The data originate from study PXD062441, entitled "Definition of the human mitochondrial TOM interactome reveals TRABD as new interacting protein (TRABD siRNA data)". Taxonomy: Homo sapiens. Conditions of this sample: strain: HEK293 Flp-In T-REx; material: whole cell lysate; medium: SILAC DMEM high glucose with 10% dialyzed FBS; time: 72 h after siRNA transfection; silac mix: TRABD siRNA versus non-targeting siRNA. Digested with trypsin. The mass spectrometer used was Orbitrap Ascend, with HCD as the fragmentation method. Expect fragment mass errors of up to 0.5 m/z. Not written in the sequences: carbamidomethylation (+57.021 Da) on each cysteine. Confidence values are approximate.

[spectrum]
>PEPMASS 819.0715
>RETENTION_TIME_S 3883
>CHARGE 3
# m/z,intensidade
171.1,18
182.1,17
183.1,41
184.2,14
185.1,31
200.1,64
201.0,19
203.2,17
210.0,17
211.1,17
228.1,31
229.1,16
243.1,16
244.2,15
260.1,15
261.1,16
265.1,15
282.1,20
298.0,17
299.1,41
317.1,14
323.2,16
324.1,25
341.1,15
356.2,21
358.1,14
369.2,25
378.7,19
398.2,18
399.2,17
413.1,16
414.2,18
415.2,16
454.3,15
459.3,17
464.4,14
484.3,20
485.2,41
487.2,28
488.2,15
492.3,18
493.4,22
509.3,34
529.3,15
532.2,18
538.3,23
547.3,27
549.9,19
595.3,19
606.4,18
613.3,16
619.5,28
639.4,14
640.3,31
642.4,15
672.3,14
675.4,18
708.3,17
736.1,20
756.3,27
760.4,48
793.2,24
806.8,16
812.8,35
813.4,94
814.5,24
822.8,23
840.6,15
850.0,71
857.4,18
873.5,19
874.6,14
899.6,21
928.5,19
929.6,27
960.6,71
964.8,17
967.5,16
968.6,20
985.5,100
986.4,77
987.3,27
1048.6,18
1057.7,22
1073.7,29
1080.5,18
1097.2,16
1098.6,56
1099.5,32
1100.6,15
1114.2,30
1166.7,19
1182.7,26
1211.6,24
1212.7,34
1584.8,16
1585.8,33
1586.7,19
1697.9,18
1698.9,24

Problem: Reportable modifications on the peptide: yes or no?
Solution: Yes, the peptide is modified: a heavy SILAC label on K22.

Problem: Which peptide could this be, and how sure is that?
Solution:
  AVTGYTDPYTGQQISLFQAMQK(+8.01)	0.99

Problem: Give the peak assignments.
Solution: b2 (171.1), y2-H2O (265.1), y3 (414.2), y4 (485.2), b5 (492.3), y5-H2O (595.3), y5 (613.3), b7 (708.3), y6 (760.4), precursor-H2O+++ (813.4), y7 (873.5), y8 (960.6), b9 (968.6), y9 (1073.7)